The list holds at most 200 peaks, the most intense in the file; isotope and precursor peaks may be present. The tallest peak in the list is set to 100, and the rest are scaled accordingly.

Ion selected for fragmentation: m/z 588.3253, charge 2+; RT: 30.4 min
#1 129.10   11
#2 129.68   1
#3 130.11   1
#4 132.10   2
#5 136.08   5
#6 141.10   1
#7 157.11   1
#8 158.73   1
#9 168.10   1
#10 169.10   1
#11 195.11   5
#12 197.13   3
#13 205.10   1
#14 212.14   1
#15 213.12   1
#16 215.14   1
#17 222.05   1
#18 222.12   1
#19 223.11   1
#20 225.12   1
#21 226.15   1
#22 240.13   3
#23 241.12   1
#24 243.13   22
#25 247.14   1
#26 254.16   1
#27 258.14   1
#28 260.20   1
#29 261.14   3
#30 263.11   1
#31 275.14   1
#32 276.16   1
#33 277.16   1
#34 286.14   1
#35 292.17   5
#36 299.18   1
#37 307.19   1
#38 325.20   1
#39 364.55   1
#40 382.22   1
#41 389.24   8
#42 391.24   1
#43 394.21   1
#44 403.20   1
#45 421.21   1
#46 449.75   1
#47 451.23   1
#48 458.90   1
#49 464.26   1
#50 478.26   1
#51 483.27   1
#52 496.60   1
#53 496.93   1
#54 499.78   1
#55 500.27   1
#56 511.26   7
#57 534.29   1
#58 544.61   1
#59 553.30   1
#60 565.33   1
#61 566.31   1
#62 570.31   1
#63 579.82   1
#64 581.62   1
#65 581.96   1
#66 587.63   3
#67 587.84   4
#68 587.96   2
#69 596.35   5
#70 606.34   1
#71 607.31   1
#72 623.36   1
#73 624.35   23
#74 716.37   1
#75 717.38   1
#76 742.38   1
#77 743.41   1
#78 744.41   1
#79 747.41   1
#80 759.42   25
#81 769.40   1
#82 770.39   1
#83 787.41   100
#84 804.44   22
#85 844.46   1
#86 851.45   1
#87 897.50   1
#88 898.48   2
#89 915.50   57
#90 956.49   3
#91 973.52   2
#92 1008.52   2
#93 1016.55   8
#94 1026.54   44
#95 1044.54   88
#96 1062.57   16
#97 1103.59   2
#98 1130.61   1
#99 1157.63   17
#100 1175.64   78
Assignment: APRGELYKEL [very high, 99%]
Modifications: none; Elemental formula: C53H86N14O16; Monoisotopic mass: 1174.6346 Da; Mass error: +1.2 ppm; Backbone bonds with an ion: 8 of 9; Residues whose order the peaks leave open: A1-P2
Ions assigned: b7 787.41, b9 1044.54, precursor 1175.64, b8 915.50, b9-H2O 1026.54, a7 759.42, b6 624.35, y2-H2O 243.13, a9 1016.55, y3 389.24, b5 511.26, Imm-Y 136.08, int(YK) 292.17, a6 596.35, int(KE-H2O) 240.13, y2 261.14, y1 132.10, b8-NH3 898.48, b7-NH3 770.39, b3 325.20, int(KE) 258.14, precursor-NH3 2+ 579.82, y4-H2O 534.29, b7 2+ 394.21, int(YKE) 421.21, b8-H2O 897.50, a5 483.27, y7 851.45, b7-H2O 769.40, int(PR) 254.16, b6-NH3 607.31, b4 382.22, b3-H2O 307.19, int(YKE-H2O) 403.20, b2 169.10, int(LY) 277.16, a2 141.10

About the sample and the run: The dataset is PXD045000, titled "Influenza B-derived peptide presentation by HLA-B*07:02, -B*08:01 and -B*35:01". The sample analysed here came from Homo sapiens. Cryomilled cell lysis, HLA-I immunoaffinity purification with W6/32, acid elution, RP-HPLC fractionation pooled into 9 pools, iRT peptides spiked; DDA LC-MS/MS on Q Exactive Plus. The sample: strain: C1R.B*07:02; material: B-lymphoblastoid cells; genotype: transfected with HLA-B*07:02; treatment: uninfected; extract: HLA class I peptides immunopurified with W6/32 antibody; fraction: pool 6. The spectra come from peptides that were not subjected to protease digestion.